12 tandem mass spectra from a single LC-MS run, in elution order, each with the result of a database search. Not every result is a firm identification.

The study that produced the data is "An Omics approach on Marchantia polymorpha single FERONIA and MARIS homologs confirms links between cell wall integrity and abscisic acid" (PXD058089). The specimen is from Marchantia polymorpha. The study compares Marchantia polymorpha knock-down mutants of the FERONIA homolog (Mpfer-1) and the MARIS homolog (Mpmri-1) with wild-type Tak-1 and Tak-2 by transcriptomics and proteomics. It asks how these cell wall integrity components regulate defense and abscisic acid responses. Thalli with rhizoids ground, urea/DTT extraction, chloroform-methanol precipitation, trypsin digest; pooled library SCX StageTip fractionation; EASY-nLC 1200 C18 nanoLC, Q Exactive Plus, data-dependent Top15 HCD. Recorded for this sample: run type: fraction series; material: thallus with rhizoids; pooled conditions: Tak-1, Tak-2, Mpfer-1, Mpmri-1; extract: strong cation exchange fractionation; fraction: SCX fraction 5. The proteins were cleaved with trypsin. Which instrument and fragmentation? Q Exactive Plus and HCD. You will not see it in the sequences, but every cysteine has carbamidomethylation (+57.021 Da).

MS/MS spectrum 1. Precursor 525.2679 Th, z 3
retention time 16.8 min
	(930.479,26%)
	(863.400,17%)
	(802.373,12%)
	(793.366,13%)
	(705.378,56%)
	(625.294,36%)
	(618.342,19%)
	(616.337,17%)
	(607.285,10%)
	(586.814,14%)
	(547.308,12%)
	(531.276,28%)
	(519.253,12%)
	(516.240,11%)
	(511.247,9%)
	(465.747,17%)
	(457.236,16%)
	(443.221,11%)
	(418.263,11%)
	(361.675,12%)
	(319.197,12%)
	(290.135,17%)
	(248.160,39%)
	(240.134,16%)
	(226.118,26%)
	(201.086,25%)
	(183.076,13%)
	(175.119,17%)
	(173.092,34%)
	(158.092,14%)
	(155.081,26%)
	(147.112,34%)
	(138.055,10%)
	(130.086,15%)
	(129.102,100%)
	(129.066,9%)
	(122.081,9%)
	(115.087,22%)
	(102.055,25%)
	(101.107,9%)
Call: EAAEKNPQSAEVATK via the M+1 peak (99%)
What each peak is: [(147.112, "y1"), (248.160, "y2"), (319.197, "y3"), (418.263, "y4"), (547.308, "y5"), (618.342, "y6"), (705.378, "y7"), (930.479, "y9"), (465.747, "y9(2+)"), (586.814, "y11(2+)"), (201.086, "b2"), (129.102, "y1-H2O"), (130.086, "y1-NH3"), (457.236, "y9-NH3(2+)"), (183.076, "b2-H2O"), (511.247, "b5-H2O"), (625.294, "b6-H2O"), (361.675, "b7-H2O(2+)"), (102.055, "a1"), (173.092, "a2"), (519.253, "p-NH3(3+)"), (226.118, "internal PQ"), (443.221, "internal AEKN"), (101.107, "K immonium")]

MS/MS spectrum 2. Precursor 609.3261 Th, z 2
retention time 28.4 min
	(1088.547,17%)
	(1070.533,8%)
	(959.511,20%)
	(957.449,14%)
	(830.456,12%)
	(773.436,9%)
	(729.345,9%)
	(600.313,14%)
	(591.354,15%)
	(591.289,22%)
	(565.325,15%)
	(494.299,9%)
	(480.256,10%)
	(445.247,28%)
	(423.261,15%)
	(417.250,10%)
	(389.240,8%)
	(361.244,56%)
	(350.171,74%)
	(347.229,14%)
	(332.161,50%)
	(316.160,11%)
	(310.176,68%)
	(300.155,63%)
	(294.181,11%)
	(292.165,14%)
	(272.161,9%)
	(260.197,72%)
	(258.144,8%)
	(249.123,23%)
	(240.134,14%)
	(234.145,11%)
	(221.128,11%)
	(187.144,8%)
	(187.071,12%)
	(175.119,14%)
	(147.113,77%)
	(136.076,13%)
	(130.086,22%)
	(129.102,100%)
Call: KEEGPTSVELK via the M+1 peak (99%)
What each peak is: [(147.113, "y1"), (260.197, "y2"), (389.240, "y3"), (773.436, "y7"), (830.456, "y8"), (959.511, "y9"), (480.256, "y9(2+)"), (1088.547, "y10"), (258.144, "b2"), (729.345, "b7"), (957.449, "b9"), (1070.533, "b10"), (129.102, "y1-H2O"), (130.086, "y1-NH3"), (240.134, "b2-H2O"), (600.313, "p-NH3(2+)")]

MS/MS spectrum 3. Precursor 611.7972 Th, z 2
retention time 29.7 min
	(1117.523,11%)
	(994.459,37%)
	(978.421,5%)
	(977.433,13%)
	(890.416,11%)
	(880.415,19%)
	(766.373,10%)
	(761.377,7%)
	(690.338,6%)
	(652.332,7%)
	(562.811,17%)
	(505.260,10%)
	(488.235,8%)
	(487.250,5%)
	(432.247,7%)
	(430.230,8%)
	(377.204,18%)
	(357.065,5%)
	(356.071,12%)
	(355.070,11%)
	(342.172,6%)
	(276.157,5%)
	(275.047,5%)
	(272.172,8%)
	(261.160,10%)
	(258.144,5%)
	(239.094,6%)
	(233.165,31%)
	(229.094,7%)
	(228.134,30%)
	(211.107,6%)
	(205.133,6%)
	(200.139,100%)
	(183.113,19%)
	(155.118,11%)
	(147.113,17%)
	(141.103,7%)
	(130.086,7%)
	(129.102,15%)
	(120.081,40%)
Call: NLNNNFQTEK via the M+1 peak (99%)
What each peak is: [(147.113, "y1"), (276.157, "y2"), (377.204, "y3"), (505.260, "y4"), (652.332, "y5"), (766.373, "y6"), (880.415, "y7"), (994.459, "y8"), (228.134, "b2"), (129.102, "y1-H2O"), (130.086, "y1-NH3"), (258.144, "y2-H2O"), (487.250, "y4-H2O"), (488.235, "y4-NH3"), (977.433, "y8-NH3"), (211.107, "b2-NH3"), (200.139, "a2"), (229.094, "internal NN"), (120.081, "F immonium")]

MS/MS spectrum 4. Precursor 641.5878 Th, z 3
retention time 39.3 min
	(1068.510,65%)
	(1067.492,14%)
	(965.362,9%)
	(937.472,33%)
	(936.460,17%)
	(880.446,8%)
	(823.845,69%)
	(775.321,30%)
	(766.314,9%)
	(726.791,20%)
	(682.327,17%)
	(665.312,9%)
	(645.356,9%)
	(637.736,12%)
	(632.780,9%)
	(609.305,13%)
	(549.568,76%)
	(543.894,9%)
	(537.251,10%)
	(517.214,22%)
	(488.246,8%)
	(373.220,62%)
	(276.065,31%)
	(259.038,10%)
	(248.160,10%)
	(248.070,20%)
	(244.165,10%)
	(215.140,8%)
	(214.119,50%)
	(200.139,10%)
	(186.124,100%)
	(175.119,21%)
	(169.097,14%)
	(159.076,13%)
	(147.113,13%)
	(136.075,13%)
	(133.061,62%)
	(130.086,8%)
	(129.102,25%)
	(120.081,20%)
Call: DCPPSFSCSSDGHDPTR via the M+1 peak (90%)
What each peak is: [(175.119, "y1"), (373.220, "y3"), (488.246, "y4"), (682.327, "y6"), (726.791, "y13(2+)"), (775.321, "y14(2+)"), (517.214, "y14(3+)"), (823.845, "y15(2+)"), (549.568, "y15(3+)"), (276.065, "b2"), (766.314, "y14-H2O(2+)"), (248.070, "a2"), (120.081, "F immonium")]

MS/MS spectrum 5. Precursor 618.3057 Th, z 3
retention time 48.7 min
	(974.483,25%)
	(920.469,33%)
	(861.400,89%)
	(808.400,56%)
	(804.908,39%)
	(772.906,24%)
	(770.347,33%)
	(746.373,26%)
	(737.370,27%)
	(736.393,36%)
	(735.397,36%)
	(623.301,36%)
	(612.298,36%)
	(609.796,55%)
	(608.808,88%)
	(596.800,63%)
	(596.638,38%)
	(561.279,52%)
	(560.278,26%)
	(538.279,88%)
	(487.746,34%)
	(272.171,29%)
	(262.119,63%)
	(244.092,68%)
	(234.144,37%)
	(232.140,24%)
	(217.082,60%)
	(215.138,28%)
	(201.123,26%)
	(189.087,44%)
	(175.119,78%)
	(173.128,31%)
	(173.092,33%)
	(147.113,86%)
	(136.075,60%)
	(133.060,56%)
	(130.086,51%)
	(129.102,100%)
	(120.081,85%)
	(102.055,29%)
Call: DQSLKDKDDAIEM[Oxidation]LSK via the M+1 peak (90%)
What each peak is: [(147.113, "y1"), (234.144, "y2"), (623.301, "y5"), (736.393, "y6"), (804.908, "y14(2+)"), (244.092, "b2"), (129.102, "y1-H2O"), (130.086, "y1-NH3"), (772.906, "y14-CH4SO(2+)"), (596.638, "p-CH4SO(3+)"), (612.298, "p-NH3(3+)"), (102.055, "E immonium")]

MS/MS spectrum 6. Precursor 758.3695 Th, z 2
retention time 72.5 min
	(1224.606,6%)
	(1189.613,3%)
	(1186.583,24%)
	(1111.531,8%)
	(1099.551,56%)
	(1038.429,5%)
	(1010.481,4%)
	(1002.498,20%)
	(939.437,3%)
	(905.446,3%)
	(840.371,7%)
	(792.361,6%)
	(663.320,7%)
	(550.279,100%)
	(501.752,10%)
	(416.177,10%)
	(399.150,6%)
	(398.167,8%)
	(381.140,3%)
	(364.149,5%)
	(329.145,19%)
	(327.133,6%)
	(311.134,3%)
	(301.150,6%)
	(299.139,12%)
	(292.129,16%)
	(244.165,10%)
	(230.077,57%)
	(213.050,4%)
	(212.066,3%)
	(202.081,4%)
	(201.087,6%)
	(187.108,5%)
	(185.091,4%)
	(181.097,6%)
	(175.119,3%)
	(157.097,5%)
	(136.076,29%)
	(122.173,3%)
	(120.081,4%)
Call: DNVSPPLESWSGAR via the M+1 peak (99%)
What each peak is: [(175.119, "y1"), (663.320, "y6"), (792.361, "y7"), (905.446, "y8"), (1002.498, "y9"), (501.752, "y9(2+)"), (1099.551, "y10"), (550.279, "y10(2+)"), (1186.583, "y11"), (230.077, "b2"), (329.145, "b3"), (416.177, "b4"), (939.437, "b9"), (212.066, "b2-H2O"), (213.050, "b2-NH3"), (311.134, "b3-H2O"), (398.167, "b4-H2O"), (399.150, "b4-NH3"), (202.081, "a2"), (301.150, "a3"), (157.097, "internal SP-CO"), (185.091, "internal SP"), (187.108, "internal VS")]

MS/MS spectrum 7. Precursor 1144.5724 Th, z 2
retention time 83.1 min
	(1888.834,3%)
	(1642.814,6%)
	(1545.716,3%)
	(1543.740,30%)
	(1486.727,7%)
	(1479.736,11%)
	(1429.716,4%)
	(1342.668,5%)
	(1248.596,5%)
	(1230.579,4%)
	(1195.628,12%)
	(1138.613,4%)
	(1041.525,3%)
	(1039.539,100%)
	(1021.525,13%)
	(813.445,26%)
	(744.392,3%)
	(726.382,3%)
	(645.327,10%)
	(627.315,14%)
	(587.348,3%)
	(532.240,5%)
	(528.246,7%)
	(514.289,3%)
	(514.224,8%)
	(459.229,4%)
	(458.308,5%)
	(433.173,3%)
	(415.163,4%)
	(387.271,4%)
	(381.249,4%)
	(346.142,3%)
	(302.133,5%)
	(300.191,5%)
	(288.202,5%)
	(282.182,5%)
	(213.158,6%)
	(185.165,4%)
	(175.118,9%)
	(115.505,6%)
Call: LVSVDMVGGSM[Oxidation]GVPEPEEAVIR via the M+1 peak (99%)
What each peak is: [(175.118, "y1"), (288.202, "y2"), (387.271, "y3"), (458.308, "y4"), (587.348, "y5"), (813.445, "y7"), (1039.539, "y9"), (1138.613, "y10"), (1195.628, "y11"), (1342.668, "y12"), (1486.727, "y14"), (1543.740, "y15"), (1642.814, "y16"), (213.158, "b2"), (300.191, "b3"), (514.289, "b5"), (645.327, "b6"), (744.392, "b7"), (1248.596, "b13"), (1021.525, "y9-H2O"), (1479.736, "y15-CH4SO"), (282.182, "b3-H2O"), (381.249, "b4-H2O"), (627.315, "b6-H2O"), (726.382, "b7-H2O"), (1230.579, "b13-H2O"), (185.165, "a2"), (302.133, "internal SVD"), (346.142, "internal VDM"), (433.173, "internal SVDM")]

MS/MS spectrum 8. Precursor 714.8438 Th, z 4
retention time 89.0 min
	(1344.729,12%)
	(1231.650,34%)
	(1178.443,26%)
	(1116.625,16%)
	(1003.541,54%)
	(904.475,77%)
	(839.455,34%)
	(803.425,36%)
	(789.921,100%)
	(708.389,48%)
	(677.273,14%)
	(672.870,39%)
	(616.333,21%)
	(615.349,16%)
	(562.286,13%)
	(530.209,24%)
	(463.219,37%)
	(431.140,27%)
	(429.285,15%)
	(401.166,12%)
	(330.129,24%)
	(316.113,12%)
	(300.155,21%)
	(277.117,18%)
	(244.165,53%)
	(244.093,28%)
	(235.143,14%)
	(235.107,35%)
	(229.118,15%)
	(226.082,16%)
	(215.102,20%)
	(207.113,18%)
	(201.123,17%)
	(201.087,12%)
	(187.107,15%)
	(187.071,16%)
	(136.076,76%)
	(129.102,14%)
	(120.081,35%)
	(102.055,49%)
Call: VDDAEFEENEVYAIDIVTSTGEGKPK via the M+1 peak (99%)
What each peak is: [(244.165, "y2"), (429.285, "y4"), (615.349, "y6"), (803.425, "y8"), (904.475, "y9"), (1003.541, "y10"), (1116.625, "y11"), (1231.650, "y12"), (616.333, "y12(2+)"), (1344.729, "y13"), (672.870, "y13(2+)"), (708.389, "y14(2+)"), (789.921, "y15(2+)"), (839.455, "y16(2+)"), (215.102, "b2"), (330.129, "b3"), (401.166, "b4"), (530.209, "b5"), (677.273, "b6"), (1178.443, "b10"), (129.102, "y1-H2O"), (187.107, "a2"), (187.071, "internal DA"), (201.087, "internal AE"), (201.123, "internal VT"), (207.113, "internal YA-CO"), (226.082, "internal EN-H2O"), (229.118, "internal EV"), (235.107, "internal YA"), (244.093, "internal EN"), (277.117, "internal EF"), (300.155, "internal AID"), (316.113, "internal DAE"), (431.140, "internal DDAE"), (463.219, "internal EVYA"), (102.055, "E immonium"), (120.081, "F immonium"), (136.076, "Y immonium")]

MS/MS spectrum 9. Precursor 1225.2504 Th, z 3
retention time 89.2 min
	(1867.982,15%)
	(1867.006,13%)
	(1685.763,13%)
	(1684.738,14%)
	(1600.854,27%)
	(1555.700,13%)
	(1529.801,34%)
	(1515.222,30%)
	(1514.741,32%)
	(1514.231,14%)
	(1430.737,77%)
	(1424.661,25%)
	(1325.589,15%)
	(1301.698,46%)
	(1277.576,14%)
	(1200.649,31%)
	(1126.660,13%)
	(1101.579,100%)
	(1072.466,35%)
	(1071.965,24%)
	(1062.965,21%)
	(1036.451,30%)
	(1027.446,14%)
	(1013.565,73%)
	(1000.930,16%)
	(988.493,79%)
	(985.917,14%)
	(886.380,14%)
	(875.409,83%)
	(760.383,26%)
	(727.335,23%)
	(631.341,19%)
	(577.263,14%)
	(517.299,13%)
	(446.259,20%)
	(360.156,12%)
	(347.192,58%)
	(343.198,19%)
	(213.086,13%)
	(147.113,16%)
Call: ATPDGERPGSVEEVMESGDGAAVETVLLDENAVAEK via the M+2 peak (99%)
What each peak is: [(147.113, "y1"), (347.192, "y3"), (446.259, "y4"), (517.299, "y5"), (631.341, "y6"), (760.383, "y7"), (875.409, "y8"), (988.493, "y9"), (1101.579, "y10"), (1200.649, "y11"), (1301.698, "y12"), (1430.737, "y13"), (1529.801, "y14"), (1600.854, "y15"), (727.335, "b7"), (1325.589, "b13"), (1424.661, "b14"), (1555.700, "b15"), (1684.738, "b16"), (886.380, "b17(2+)"), (1000.930, "b20(2+)"), (1036.451, "b21(2+)"), (1071.965, "b22(2+)"), (1027.446, "b21-H2O(2+)"), (1062.965, "b22-H2O(2+)"), (1277.576, "b26-NH3(2+)"), (213.086, "internal PD"), (360.156, "internal EVM"), (1072.466, "b22(2+)+i")]

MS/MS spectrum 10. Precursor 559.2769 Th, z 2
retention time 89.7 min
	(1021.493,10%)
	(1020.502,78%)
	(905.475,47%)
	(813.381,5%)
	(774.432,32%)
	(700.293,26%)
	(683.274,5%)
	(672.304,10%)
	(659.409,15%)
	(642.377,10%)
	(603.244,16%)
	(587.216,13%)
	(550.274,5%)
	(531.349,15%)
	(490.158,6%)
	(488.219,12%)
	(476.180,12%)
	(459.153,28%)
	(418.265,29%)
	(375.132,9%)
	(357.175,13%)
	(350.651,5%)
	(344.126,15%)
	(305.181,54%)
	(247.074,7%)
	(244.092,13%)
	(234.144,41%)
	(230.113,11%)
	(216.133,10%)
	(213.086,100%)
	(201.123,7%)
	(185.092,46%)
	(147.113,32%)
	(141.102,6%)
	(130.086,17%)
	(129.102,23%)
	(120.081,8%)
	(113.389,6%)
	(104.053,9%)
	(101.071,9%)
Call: PDMDQLIASK (90%)
What each peak is: [(147.113, "y1"), (234.144, "y2"), (305.181, "y3"), (418.265, "y4"), (531.349, "y5"), (659.409, "y6"), (774.432, "y7"), (905.475, "y8"), (1020.502, "y9"), (213.086, "b2"), (344.126, "b3"), (459.153, "b4"), (587.216, "b5"), (700.293, "b6"), (813.381, "b7"), (129.102, "y1-H2O"), (130.086, "y1-NH3"), (216.133, "y2-H2O"), (642.377, "y6-NH3"), (683.274, "b6-NH3"), (185.092, "a2"), (672.304, "a6"), (550.274, "p-H2O(2+)"), (244.092, "internal DQ"), (247.074, "internal DM"), (357.175, "internal DQL"), (375.132, "internal MDQ"), (488.219, "internal MDQL"), (490.158, "internal DMDQ"), (101.071, "Q immonium"), (104.053, "M immonium")]

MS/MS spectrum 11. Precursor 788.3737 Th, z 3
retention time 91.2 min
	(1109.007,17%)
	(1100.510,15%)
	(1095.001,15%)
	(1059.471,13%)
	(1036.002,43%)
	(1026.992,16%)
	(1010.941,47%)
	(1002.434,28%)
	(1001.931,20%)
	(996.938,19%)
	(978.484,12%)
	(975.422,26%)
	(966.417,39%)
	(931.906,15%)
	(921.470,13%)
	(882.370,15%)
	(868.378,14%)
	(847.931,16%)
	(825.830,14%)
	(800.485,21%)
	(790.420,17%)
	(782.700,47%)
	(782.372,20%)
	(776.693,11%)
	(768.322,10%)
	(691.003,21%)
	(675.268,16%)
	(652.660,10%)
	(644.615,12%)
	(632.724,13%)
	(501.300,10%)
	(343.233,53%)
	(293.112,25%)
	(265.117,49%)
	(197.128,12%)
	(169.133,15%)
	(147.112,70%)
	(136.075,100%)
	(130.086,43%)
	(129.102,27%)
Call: YEDNFDQLSNLSVSIVSAPVK plus a calcium ion in place of two protons (+37.947 Da), site not determined (40%)
What each peak is: [(147.112, "y1"), (343.233, "y3"), (501.300, "y5"), (800.485, "y8"), (847.931, "y16(2+)"), (921.470, "y17(2+)"), (978.484, "y18(2+)"), (652.660, "y18(3+)"), (1036.002, "y19(2+)"), (691.003, "y19(3+)"), (293.112, "b2"), (129.102, "y1-H2O"), (130.086, "y1-NH3"), (1026.992, "y19-H2O(2+)"), (265.117, "a2"), (782.372, "p-H2O(3+)"), (782.700, "p-NH3(3+)"), (169.133, "internal PV-CO"), (197.128, "internal PV"), (136.075, "Y immonium")]

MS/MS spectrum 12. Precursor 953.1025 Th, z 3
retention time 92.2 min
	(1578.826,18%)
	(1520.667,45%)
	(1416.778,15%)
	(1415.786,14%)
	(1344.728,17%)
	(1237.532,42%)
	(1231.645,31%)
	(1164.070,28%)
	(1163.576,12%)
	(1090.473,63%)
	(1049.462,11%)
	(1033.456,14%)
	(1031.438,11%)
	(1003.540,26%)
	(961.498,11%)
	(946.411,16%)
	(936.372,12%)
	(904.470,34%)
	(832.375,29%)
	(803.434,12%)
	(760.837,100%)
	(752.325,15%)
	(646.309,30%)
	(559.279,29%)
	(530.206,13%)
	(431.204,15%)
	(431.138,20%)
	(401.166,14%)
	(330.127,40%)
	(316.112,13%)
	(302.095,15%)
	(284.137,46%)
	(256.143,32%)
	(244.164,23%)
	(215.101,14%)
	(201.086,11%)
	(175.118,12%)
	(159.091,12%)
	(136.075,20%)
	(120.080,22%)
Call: SSTDTELSDLSSIPWFGSNGESPASER via the M+1 peak (90%)
What each peak is: [(175.118, "y1"), (559.279, "y5"), (646.309, "y6"), (832.375, "y8"), (946.411, "y9"), (1033.456, "y10"), (1090.473, "y11"), (1237.532, "y12"), (1520.667, "y14"), (760.837, "y14(2+)"), (936.372, "b9"), (1049.462, "b10"), (752.325, "y14-NH3(2+)"), (1031.438, "b10-H2O"), (256.143, "internal PW-CO"), (284.137, "internal PW"), (431.204, "internal PWF"), (120.080, "F immonium"), (159.091, "W immonium")]